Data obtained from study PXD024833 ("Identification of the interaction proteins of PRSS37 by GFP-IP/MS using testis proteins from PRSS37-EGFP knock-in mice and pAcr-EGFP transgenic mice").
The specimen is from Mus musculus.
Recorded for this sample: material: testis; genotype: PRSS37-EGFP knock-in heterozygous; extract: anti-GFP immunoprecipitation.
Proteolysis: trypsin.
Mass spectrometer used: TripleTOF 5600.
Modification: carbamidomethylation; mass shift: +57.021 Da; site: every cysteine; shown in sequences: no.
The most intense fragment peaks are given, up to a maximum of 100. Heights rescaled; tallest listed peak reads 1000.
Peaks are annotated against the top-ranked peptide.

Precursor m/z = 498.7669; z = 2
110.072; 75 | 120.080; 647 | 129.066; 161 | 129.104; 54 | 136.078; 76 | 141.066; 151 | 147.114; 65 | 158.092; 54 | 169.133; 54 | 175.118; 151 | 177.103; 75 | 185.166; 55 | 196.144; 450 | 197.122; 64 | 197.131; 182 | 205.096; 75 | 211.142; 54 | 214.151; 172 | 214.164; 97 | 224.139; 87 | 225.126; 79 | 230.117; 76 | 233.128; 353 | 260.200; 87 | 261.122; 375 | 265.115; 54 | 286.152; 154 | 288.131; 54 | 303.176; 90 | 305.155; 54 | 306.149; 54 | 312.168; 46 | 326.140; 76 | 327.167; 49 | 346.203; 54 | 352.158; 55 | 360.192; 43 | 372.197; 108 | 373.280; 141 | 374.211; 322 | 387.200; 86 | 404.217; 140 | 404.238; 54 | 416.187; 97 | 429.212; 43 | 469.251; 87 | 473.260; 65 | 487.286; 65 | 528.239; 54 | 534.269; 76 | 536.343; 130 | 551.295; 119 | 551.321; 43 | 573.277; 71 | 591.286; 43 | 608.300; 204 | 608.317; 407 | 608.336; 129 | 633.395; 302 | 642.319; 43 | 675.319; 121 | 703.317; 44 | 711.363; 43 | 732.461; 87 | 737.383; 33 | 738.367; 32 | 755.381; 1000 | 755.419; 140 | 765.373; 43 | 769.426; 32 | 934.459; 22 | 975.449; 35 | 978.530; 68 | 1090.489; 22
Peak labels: y1 +R 175.118, y2 +Q 303.176, y3 +T 404.217, y4 +F 551.295, y5 +G 608.317, y6 +F 755.381, y1-NH3 158.092, y2-NH3 286.152, y3-NH3 387.200, y4-NH3 534.269, y5-NH3 591.286, y6-H2O 737.383, y6-NH3 738.367, b2-H2O 224.139, b2-NH3 225.126, b3-NH3 372.197, b4-NH3 429.212, a2 214.151, immonium F 120.080
Match: QIFGFTQR
Chance of being right: 99%
Also possible: n/a
Modifications: none | Molecular formula: C46H69N13O12 | Calculated monoisotopic mass: 995.5189 Da | Bond coverage: 6 of 7 | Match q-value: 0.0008 | Protein match: Coiled-coil domain-containing protein 171 (Ccdc171, E9Q1U1) | Taxon: Mus musculus